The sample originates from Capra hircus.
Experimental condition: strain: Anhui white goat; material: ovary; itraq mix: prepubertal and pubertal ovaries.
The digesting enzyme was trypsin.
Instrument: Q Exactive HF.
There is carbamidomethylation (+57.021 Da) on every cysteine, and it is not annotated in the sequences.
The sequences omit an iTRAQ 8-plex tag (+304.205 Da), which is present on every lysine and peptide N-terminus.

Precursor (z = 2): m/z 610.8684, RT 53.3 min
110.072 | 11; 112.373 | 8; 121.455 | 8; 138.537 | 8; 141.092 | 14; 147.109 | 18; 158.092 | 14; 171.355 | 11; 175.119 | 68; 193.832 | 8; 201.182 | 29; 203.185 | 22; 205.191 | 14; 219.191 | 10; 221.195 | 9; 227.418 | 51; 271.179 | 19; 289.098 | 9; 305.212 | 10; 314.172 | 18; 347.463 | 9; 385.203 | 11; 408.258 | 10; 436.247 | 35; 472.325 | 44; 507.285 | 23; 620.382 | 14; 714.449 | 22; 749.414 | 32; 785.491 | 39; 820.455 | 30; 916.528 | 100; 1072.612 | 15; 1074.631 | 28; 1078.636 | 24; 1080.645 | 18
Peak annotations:
y1 +R	175.119
y4 +ALL	472.325
y6 +LE	714.449
y7 +A	785.491
b1 +M	436.247
b2 +A	507.285
b3 +L	620.382
b4 +E	749.414
b5 +A	820.455
y1-NH3	158.092
y2-NH3	271.179
a1	408.258
int ALE	314.172
tag ion	305.212
Possible identities:
* MALEALLR (99%)
Theoretical neutral mass: 1219.7265 Da | Precursor mass error: -3.5 ppm | Backbone bonds with an ion: 6 of 7 | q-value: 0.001 | Precursor neutral mass: 1219.722 Da